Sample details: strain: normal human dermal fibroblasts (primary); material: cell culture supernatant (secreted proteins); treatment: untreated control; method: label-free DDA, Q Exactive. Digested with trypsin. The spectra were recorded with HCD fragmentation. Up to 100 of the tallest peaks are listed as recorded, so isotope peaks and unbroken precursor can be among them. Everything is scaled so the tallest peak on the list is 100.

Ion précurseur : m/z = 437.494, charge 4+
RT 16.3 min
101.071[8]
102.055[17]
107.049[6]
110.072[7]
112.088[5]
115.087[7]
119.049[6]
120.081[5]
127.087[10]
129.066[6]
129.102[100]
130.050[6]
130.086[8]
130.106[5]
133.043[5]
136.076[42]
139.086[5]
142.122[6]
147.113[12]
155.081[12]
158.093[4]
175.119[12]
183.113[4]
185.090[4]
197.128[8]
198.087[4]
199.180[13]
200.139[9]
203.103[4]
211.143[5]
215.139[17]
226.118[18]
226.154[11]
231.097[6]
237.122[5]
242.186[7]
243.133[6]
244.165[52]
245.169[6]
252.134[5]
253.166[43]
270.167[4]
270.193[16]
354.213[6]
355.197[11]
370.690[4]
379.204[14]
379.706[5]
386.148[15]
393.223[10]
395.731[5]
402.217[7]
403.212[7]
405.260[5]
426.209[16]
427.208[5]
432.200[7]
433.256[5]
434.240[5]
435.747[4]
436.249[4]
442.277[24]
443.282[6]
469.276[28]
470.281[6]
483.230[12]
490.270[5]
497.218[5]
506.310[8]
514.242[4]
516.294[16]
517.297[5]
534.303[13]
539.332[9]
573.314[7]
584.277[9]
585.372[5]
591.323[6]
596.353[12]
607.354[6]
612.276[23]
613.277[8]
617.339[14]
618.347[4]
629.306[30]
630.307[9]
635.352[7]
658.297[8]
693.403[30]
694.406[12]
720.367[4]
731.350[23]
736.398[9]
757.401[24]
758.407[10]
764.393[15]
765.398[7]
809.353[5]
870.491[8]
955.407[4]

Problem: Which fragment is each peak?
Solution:
147.113	y1
244.165	y2
469.276	y4
629.306	y5
757.401	y6
379.204	y6++
870.491	y7
435.747	y7++
270.193	b2
433.256	b3
534.303	b4
635.352	b5
764.393	b6
129.102	y1-H2O
130.086	y1-NH3
226.154	y2-H2O
354.213	y3-H2O
355.197	y3-NH3
612.276	y5-NH3
370.690	y6-NH3++
253.166	b2-NH3
127.087	b2-NH3++
516.294	b4-H2O
617.339	b5-H2O
405.260	a3
506.310	a4
607.354	a5
736.398	a6
386.148	int. C(+57.02)PQ
402.217	int. IKC(+57.02)
514.242	int. KC(+57.02)PQ
101.071	imm. Q
102.055	imm. E
112.088	imm. R-NH3
133.043	imm. C(cam)
136.076	imm. Y
130.106	y1-H2O M+1
245.169	y2 M+1
379.706	y6++ M+1
436.249	y7++ M+1
470.281	y4 M+1
517.297	b4-H2O M+1
613.277	y5-NH3 M+1
618.347	b5-H2O M+1
630.307	y5 M+1
758.407	y6 M+1
765.398	b6 M+1

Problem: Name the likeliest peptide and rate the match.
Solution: LRYTTEIIKC(+57.02)PQPK
Confidence: 99%

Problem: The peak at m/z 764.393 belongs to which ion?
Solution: The ion observed at m/z 764.393 is b6. It represents the first 6 residues (LRYTTE), charge 1+.

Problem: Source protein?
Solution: Complement C1r subcomponent (C1R, P00736), residues 300 to 313.

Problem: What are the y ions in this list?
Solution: y1, y2, y4, y5, y6 and y7.

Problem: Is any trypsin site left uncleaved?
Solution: The missed-cleavage count is 2, with no cut after R2 and K9.